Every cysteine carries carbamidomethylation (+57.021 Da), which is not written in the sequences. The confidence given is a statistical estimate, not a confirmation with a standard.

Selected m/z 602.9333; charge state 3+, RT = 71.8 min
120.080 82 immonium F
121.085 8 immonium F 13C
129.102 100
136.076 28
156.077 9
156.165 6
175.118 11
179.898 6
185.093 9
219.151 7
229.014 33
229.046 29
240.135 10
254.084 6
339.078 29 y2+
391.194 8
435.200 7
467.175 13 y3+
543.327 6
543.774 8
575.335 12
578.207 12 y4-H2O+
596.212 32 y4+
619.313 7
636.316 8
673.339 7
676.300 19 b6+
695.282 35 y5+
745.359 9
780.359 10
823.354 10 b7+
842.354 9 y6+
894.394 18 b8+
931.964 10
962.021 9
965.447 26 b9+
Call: KAVM[Oxidation]DDFAAFVEKCC
Conf.: 0.99
Close rivals: -
Modified residues: oxidation on M4
Monoisotopic mass: 1805.7787 Da
Cleavages seen: 8 of 14
Protein's organism: Homo sapiens

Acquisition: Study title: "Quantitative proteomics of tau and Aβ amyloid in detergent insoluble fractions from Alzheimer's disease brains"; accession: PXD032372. The sample was obtained from Homo sapiens. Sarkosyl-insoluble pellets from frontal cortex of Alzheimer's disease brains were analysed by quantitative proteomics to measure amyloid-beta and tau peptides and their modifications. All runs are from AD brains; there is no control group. Conditions of this sample: material: frontal cortex; clinical group: Alzheimer's disease. Proteolytic enzyme: Lys-N. Recorded with HCD fragmentation (instrument: Orbitrap Eclipse).